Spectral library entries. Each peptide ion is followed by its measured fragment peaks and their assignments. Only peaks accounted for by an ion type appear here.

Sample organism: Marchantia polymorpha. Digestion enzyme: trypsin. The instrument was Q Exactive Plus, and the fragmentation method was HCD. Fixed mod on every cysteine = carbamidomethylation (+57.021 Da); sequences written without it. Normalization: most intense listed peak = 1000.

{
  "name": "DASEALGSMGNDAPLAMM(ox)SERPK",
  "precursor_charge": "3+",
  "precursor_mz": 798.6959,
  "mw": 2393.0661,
  "mz_array": [102.055, 104.053, 157.133, 159.076, 185.128, 187.071, 189.087, 199.071, 201.087, 217.081, 244.164, 246.107, 256.092, 270.108, 274.102, 287.098, 288.118, 358.133, 359.156, 385.134, 400.265, 403.144, 418.135, 446.188, 456.171, 474.182, 556.299, 569.256, 587.266, 588.297, 591.816, 616.344, 623.816, 681.332, 699.374, 713.309, 734.864, 738.351, 758.348, 763.374, 766.862, 800.381, 830.414, 832.381, 843.898, 872.409, 875.897, 894.415, 895.407, 901.450, 904.408, 928.950, 951.951, 952.442, 960.949, 964.468, 965.455, 996.469, 1060.986, 1078.527, 1104.496, 1111.590, 1175.588, 1182.621, 1246.624, 1361.656],
  "intensity_array": [37, 63, 42, 202, 36, 293, 41, 123, 70, 217, 110, 32, 208, 148, 172, 59, 440, 30, 55, 285, 82, 167, 51, 52, 248, 378, 38, 75, 58, 219, 30, 71, 143, 45, 39, 32, 85, 69, 29, 91, 318, 58, 56, 208, 70, 338, 194, 142, 158, 46, 1000, 136, 42, 62, 423, 77, 142, 215, 36, 39, 36, 183, 563, 49, 153, 48],
  "assignment": ["imm E", "imm M", "int AL-CO", "a2", "int AL", "b2", "int SE-CO", "int SE-H2O", "int EA", "int SE", "y2", "a3", "b3-H2O", "int ASE-H2O", "b3", "int GND", "int ASE", "int GNDA", "int ASEA", "b4-H2O", "y3", "b4", "int MGND", "a5", "b5-H2O", "b5", "y10-CH4SO(2+)", "b6-H2O", "b6", "y10(2+)", "y11-CH4SO(2+)", "y5", "y11(2+)", "y12(2+)", "y6-CH4SO", "b8-H2O", "y14-CH4SO(2+)", "y13(2+)", "y14-NH3(2+)", "y6", "y14(2+)", "y15-CH4SO(2+)", "y7-CH4SO", "y15(2+)", "y16-CH4SO(2+)", "y17-CH4SO(2+)", "y16(2+)", "y7", "y17-H2O(2+)", "y8-CH4SO", "y17(2+)", "y18-CH4SO(2+)", "y18-H2O(2+)", "y18-NH3(2+)", "y18(2+)", "y19-CH4SO(2+)", "y8", "y19(2+)", "y20(2+)", "y9", "y21(2+)", "y10-CH4SO", "y10", "y11-CH4SO", "y11", "y12"]
}
Confidence: 0.98

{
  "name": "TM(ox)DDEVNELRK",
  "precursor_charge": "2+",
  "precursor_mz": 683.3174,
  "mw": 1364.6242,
  "mz_array": [129.102, 147.113, 185.092, 249.090, 300.117, 303.212, 364.115, 416.294, 461.128, 479.144, 545.328, 550.273, 559.271, 600.792, 632.791, 651.320, 659.386, 674.313, 758.450, 869.474, 887.489, 1002.516, 1117.549],
  "intensity_array": [102, 75, 188, 359, 82, 145, 130, 209, 69, 95, 174, 89, 128, 143, 109, 1000, 355, 151, 266, 80, 268, 338, 797],
  "assignment": ["y1-H2O", "y1", "b2-CH4SO", "b2", "b3-CH4SO", "y2", "b3", "y3", "b4-H2O", "b4", "y4", "y9-H2O(2+)", "y9(2+)", "y10-CH4SO(2+)", "y10(2+)", "parent-CH4SO(2+)", "y5", "parent-H2O(2+)", "y6", "y7-H2O", "y7", "y8", "y9"]
}
Confidence: 0.99

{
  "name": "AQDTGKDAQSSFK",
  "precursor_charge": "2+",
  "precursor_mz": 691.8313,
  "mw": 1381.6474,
  "mz_array": [120.081, 129.102, 130.086, 147.113, 183.076, 200.103, 244.094, 294.182, 298.103, 315.130, 381.211, 416.175, 468.247, 534.770, 583.278, 583.779, 592.283, 647.806, 656.311, 667.341, 682.820, 716.318, 782.370, 910.468, 967.480, 1068.527, 1165.551, 1183.562],
  "intensity_array": [286, 779, 265, 522, 542, 879, 149, 326, 162, 329, 138, 130, 237, 439, 117, 121, 564, 260, 334, 372, 531, 135, 541, 195, 461, 493, 200, 1000],
  "assignment": ["imm F", "y1-H2O", "y1-NH3", "y1", "b2-NH3", "b2", "int QD", "y2", "b3-NH3", "b3", "y3", "b4", "y4", "y10(2+)", "b6-H2O", "y11-NH3(2+)", "y11(2+)", "y12-NH3(2+)", "y12(2+)", "y6", "parent-H2O(2+)", "b7", "y7", "y8", "y9", "y10", "y11-H2O", "y11"]
}
Confidence: 0.99

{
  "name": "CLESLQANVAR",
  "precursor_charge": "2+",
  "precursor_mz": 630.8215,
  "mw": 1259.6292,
  "mz_array": [101.071, 102.055, 133.043, 171.112, 173.128, 175.118, 183.112, 201.123, 215.138, 242.149, 243.134, 246.126, 246.154, 256.110, 274.121, 345.223, 385.153, 403.163, 459.265, 472.185, 490.191, 530.303, 585.268, 621.817, 641.337, 658.361, 731.333, 771.446, 841.450, 858.477, 969.504, 970.496, 987.519, 1100.602],
  "intensity_array": [20, 89, 133, 22, 21, 185, 87, 17, 34, 16, 49, 1000, 63, 19, 341, 27, 23, 198, 72, 62, 42, 232, 22, 51, 40, 360, 43, 187, 23, 479, 58, 39, 660, 37],
  "assignment": ["imm Q", "imm E", "a1", "int VA", "int SL-CO", "y1", "int SL-H2O", "int SL", "int LE-CO", "int LQ", "int LE", "a2", "y2", "b2-H2O", "b2", "y3", "b3-H2O", "b3", "y4", "b4-H2O", "b4", "y5", "b5-H2O", "parent-H2O(2+)", "y6-NH3", "y6", "b6", "y7", "y8-NH3", "y8", "y9-H2O", "y9-NH3", "y9", "y10"]
}
Confidence: 0.99

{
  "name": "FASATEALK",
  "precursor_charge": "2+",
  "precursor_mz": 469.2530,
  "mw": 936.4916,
  "mz_array": [102.055, 120.081, 129.102, 130.086, 131.081, 147.112, 159.076, 173.092, 191.117, 201.086, 219.112, 231.096, 260.197, 288.132, 302.134, 306.144, 331.234, 351.193, 373.170, 386.712, 389.163, 460.737, 561.322, 632.358, 701.380, 719.392, 772.414, 790.426],
  "intensity_array": [27, 1000, 93, 55, 17, 92, 33, 39, 423, 22, 184, 11, 47, 13, 40, 20, 59, 38, 68, 12, 21, 12, 72, 47, 25, 438, 31, 172],
  "assignment": ["imm E", "imm F", "y1-H2O", "y1-NH3", "int AS-CO", "y1", "int AS", "int AT", "a2", "int EA", "b2", "int TE", "y2", "b3-H2O", "int ATE", "b3", "y3", "y7-H2O(2+)", "int ATEA", "y8-H2O(2+)", "int SATE", "parent-NH3(2+)", "y5", "y6", "y7-H2O", "y7", "y8-H2O", "y8"]
}
Confidence: 0.99